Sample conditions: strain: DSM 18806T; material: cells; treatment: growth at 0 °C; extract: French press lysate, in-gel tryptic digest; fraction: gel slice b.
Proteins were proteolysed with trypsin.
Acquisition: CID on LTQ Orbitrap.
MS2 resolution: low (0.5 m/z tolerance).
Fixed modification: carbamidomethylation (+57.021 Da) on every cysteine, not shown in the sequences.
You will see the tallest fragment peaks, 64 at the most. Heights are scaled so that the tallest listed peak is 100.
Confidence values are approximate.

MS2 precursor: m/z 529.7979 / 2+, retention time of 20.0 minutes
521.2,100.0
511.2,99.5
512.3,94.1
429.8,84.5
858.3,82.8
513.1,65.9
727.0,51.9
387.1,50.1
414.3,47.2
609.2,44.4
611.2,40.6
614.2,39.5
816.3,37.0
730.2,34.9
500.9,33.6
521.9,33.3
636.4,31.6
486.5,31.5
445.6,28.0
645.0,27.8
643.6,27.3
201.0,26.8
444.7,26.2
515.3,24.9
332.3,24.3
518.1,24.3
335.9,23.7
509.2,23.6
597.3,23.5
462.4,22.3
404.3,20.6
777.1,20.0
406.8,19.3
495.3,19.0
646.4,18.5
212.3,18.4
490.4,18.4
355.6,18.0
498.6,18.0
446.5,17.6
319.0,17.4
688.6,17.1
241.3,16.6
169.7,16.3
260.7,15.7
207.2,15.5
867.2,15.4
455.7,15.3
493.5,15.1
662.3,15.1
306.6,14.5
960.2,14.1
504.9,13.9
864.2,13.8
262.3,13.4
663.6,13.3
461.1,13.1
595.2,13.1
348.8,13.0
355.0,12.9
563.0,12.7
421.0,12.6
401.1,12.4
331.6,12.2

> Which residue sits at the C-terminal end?
Lysine (K).

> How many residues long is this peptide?
A total of 10 residues.

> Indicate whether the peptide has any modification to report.
The answer is no.

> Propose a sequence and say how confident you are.
SIQDAVIANK (99%)

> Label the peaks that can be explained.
{"201.0": "b2", "332.3": "y3", "429.8": "y8^2+", "486.5": "y9^2+", "515.3": "b5", "614.2": "b6", "730.2": "y7", "858.3": "y8"}

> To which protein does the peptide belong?
Phosphomannomutase (C8U37_10129, A0A2T5IQT0), residues 254 to 263.

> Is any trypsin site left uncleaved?
Missed sites: 0.

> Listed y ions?
y3, y7, y8 and y9.

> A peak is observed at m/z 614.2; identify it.
m/z 614.2: b6, the first 6 residues (SIQDAV), charge 1+.